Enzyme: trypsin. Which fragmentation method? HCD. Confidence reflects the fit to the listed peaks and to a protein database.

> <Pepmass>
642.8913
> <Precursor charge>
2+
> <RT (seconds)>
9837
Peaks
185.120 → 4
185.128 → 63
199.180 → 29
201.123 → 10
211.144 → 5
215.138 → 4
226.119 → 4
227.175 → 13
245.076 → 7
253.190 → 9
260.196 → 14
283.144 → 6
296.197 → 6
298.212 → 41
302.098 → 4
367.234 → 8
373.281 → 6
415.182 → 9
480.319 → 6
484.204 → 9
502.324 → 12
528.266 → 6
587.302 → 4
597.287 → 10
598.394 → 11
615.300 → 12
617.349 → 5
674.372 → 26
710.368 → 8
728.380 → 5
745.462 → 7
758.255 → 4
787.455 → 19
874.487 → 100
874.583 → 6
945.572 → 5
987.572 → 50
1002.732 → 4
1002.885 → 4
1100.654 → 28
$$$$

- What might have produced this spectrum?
  AIIISIGDELLK (confident, 99%)

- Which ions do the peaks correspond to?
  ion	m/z
b2	185.128
int II-CO	199.180
int IS	201.123
int II	227.175
int DE	245.076
y2	260.196
b3	298.212
int GDE	302.098
y3	373.281
int IGDE	415.182
b5-H2O	480.319
y4	502.324
y5	617.349
y6	674.372
y7	787.455
y8	874.487
y9	987.572
y10	1100.654

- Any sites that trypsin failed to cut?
  No missed sites.